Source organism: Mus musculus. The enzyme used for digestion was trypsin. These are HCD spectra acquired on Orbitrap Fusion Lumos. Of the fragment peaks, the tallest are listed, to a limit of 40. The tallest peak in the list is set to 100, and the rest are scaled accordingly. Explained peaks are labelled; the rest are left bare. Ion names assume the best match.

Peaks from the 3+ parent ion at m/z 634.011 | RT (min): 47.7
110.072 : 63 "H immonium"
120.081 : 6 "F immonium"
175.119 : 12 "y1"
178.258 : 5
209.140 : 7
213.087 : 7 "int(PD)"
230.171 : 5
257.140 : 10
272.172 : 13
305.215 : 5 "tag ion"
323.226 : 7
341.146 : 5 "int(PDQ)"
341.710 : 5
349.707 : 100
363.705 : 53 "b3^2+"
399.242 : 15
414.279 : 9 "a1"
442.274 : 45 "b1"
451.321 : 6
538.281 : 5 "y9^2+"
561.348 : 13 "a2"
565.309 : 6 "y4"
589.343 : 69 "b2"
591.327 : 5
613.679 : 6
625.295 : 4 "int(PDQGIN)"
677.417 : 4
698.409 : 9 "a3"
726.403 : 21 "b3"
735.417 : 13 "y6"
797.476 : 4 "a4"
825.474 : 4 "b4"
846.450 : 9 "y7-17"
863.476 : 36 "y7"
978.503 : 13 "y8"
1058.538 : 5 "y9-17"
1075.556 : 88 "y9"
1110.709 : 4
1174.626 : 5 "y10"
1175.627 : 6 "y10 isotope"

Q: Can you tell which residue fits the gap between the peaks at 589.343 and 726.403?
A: A difference of 137.060 is observed; it matches histidine (H), residue mass 137.059.

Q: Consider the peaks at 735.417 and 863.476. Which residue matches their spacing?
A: The spacing comes out at 128.059. That corresponds to glutamine (Q), residue mass 128.059.

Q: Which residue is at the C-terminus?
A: Arginine, R.

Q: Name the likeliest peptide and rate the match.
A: (tmtpro)-HFHVPDQGINIYR (confidence 99%)